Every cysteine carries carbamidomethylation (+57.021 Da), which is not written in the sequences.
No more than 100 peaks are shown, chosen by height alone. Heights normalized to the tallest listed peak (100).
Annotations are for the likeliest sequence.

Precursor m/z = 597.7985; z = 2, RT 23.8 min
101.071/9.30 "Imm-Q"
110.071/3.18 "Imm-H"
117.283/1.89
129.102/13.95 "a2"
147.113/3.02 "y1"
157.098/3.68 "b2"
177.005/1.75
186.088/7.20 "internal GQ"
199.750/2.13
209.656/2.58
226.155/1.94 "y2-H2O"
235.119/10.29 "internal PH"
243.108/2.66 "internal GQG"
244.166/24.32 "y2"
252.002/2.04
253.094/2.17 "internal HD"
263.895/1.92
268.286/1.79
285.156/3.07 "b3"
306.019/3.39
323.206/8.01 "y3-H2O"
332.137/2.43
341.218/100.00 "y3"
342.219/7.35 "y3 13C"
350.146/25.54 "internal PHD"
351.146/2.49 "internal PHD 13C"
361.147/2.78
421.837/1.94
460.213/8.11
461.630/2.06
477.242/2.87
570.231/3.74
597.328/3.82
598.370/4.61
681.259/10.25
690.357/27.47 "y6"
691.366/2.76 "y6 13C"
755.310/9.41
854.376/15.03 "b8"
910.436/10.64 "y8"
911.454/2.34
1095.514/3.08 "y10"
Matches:
1) VGQGYPHDPPK (confidence 99%)
Modifications: none; Calculated mass: 1193.5829 Da; Error: -0.4 ppm; Cleavages seen: 7 of 10; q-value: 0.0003; Taxon: Homo sapiens

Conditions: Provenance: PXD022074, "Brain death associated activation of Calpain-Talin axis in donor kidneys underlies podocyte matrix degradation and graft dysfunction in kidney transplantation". Derived from Homo sapiens. Protein digestion was performed with trypsin. The data come from Q Exactive HF.